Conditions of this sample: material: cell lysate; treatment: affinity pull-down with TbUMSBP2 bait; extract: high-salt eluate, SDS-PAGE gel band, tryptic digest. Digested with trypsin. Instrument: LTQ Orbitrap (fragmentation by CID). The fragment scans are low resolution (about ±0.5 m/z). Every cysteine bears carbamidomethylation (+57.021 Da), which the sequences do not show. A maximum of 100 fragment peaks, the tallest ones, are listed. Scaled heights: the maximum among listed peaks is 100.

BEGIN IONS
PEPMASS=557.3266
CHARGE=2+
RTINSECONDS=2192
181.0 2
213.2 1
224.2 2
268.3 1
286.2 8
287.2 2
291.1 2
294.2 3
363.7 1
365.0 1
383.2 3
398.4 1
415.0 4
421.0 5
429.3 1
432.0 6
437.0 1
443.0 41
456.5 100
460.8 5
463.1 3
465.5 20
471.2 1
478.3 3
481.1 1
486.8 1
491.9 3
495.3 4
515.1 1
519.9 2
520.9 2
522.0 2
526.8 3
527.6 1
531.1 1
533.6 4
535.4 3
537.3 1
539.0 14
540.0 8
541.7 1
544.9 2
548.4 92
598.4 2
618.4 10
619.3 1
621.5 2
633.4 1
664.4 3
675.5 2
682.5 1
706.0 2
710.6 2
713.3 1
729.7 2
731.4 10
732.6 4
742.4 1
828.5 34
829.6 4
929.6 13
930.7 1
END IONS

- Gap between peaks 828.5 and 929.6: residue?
  Between the peaks lies a gap of 101.1, matching threonine (T), for which the residue mass is 101.0.

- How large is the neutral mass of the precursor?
  Mass (neutral) 1112.639 Da, computed as (m/z − 1.00728) × 2.

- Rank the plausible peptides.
    LATPLWSLGR | very high, 99%

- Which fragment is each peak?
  {"618.4": "y5", "731.4": "y6", "828.5": "y7", "415.0": "y7^2", "929.6": "y8", "465.5": "y8^2", "286.2": "b3", "383.2": "b4", "456.5": "y8-18^2", "491.9": "y9-18^2", "478.3": "b5-18", "664.4": "b6-18", "548.4": "prec-18^2", "619.3": "y5 M+1", "732.6": "y6 M+1", "829.6": "y7 M+1", "930.7": "y8 M+1"}

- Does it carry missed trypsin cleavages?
  None present.

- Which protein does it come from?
  3'(2'),5'-bisphosphate nucleotidase (Tb08.10K10.600, Q57YS3), residues 246 to 255.